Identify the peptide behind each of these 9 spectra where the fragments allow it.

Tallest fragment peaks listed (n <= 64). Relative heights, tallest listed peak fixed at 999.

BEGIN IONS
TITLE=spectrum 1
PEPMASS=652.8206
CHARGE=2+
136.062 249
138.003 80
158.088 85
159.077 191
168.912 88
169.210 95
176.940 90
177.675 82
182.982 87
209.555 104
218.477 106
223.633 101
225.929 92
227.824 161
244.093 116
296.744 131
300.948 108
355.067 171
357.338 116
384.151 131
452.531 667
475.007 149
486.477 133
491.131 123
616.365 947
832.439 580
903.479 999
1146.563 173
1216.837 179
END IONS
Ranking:
- SAGDAASEPATTVK (prob. 90%)
Modifications: none
Chemical formula: C53H89N15O23
Precursor error: +0.8 ppm
Explained intensity: 50%
Bond coverage: 4 of 13
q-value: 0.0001
Labelled peaks: 159.077 b2, 244.093 int(AGD), 384.151 b5-H2O, 616.365 y6, 832.439 y8, 903.479 y9, 1146.563 y12

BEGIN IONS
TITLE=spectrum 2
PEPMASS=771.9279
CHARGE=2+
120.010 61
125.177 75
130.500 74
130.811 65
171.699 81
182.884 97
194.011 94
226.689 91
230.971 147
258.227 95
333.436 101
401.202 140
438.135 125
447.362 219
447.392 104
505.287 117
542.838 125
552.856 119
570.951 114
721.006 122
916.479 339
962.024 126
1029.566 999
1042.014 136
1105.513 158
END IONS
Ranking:
- ATDLLLQLDSIQGR (prob. 60%)
Labelled peaks: 401.202 b4, 916.479 y8, 1029.566 y9

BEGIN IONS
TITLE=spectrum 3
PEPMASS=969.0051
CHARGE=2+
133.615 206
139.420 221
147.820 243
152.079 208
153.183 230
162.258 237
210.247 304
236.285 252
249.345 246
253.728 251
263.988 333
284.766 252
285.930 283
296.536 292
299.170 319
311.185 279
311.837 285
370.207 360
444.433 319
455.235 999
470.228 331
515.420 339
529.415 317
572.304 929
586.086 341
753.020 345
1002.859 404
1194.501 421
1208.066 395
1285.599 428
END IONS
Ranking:
- NALAIAVATEYTFPQAEK (prob. 60%)
Labelled peaks: 299.170 b3, 370.207 b4, 572.304 y5

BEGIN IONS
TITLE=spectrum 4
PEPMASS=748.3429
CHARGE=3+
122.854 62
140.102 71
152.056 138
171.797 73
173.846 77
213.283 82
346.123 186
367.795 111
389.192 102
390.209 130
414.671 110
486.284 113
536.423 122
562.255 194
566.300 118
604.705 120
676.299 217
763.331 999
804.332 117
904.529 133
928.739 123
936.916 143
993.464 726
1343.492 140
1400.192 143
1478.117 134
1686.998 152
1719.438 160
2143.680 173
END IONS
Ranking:
- EQLGRPEPETEDVSNGDTNR (prob. 90%)
Modifications: none
Chemical formula: C89H143N29O39
Precursor error: -1.3 ppm
Explained intensity: 52%
Bond coverage: 6 of 19
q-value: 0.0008
Labelled peaks: 346.123 int(TED), 390.209 y3, 562.255 y5, 566.300 b5-H2O, 676.299 y6, 763.331 y7, 936.916 y17++, 993.464 y18++

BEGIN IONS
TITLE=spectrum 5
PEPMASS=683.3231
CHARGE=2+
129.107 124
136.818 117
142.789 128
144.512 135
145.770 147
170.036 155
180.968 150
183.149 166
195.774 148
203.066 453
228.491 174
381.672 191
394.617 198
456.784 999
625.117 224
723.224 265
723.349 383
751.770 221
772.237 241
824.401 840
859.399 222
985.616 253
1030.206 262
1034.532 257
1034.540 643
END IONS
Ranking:
- SDEPITSTTTADK (prob. 90%)
Modifications: none
Chemical formula: C55H92N14O26
Precursor error: +0.7 ppm
Explained intensity: 33%
Bond coverage: 4 of 12
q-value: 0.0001
Labelled peaks: 203.066 b2, 723.349 y7, 824.401 y8, 1034.540 y10

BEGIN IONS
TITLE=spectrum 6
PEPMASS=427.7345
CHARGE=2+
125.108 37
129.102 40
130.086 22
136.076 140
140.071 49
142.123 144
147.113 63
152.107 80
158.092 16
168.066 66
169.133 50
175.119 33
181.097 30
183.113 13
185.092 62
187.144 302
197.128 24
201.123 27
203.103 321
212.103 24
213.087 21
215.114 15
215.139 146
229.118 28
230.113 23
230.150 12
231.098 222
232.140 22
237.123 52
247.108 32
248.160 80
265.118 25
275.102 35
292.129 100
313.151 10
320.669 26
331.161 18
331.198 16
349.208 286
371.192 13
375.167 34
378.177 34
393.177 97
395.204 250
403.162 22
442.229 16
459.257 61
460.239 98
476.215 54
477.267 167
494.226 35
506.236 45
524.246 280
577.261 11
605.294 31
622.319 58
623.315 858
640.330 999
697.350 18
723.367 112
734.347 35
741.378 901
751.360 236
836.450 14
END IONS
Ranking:
- LTYQTTK (prob. 99%)
Modifications: none
Chemical formula: C38H63N9O13
Precursor error: -0.1 ppm
Explained intensity: 61%
Bond coverage: 6 of 6
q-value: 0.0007
Labelled peaks: 129.102 y1-H2O, 130.086 y1-NH3, 136.076 Imm-Y, 147.113 y1, 185.092 int(TT-H2O), 187.144 a2, 197.128 b2-H2O, 203.103 int(TT), 212.103 int(QT-H2O), 215.139 b2, 230.113 int(QT), 230.150 y2-H2O, 237.123 int(TY-CO), 247.108 int(TY-H2O), 248.160 y2, 265.118 int(TY), 292.129 int(YQ), 313.151 int(QTT-H2O), 320.669 y5++, 331.161 int(QTT), 331.198 y3-H2O, 349.208 y3, 371.192 y6++, 375.167 int(TYQ-H2O), 393.177 int(TYQ), 459.257 y4-H2O, 460.239 y4-NH3, 477.267 y4, 494.226 int(TYQT), 622.319 y5-H2O, 640.330 y5, 723.367 y6-H2O, 741.378 y6

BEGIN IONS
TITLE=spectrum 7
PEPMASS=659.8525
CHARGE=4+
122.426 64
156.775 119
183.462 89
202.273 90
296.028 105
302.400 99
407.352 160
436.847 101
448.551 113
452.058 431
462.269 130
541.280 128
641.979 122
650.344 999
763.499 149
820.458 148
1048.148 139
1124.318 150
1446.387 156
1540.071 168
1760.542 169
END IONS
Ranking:
- SATINSILGNQIASIDAFGLSTTSVR (prob. 60%)
Labelled peaks: 462.269 y4, 650.344 y6, 820.458 y8

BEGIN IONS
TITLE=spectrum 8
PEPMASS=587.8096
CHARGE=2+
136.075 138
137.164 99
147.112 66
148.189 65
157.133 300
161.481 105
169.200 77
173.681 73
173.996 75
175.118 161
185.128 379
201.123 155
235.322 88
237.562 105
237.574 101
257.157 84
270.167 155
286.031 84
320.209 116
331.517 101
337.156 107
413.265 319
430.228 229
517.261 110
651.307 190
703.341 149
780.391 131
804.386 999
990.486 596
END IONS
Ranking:
- ALSVTWSPDAK (prob. 99%)
Modifications: none
Chemical formula: C53H83N13O17
Precursor error: +1.4 ppm
Explained intensity: 56%
Bond coverage: 6 of 10
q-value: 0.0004
Labelled peaks: 147.112 y1, 157.133 a2, 185.128 b2, 201.123 y2-NH3, 430.228 y4, 517.261 y5, 703.341 y6, 804.386 y7, 990.486 y9

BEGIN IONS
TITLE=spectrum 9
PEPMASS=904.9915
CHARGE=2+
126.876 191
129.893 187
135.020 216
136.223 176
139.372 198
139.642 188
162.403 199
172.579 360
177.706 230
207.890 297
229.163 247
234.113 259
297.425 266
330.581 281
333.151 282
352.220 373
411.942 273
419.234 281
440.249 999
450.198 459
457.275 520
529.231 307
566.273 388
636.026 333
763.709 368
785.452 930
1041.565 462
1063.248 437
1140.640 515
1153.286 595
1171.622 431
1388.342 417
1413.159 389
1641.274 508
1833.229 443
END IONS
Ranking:
- DLTPEIVNAALNTPAAAK (prob. 60%)
Labelled peaks: 440.249 y5-NH3, 457.275 y5, 785.452 y8, 1041.565 y11, 1140.640 y12

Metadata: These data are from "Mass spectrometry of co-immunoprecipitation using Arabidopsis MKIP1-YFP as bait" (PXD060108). Sample species: Arabidopsis thaliana. Co-immunoprecipitation with anti-YFP beads coupled to shotgun proteomics was used to identify proteins bound to the plastid protein MKIP1 in Arabidopsis lines expressing MKIP1-YFP, with untransformed wild-type (Col-0) plants as controls. Three independent experiments with multiple replicate plants were analysed separately. Cleaved with trypsin. Instrument of acquisition: Q Exactive. Fragment peaks have been charge-reduced to 1+ wherever their charge could be determined.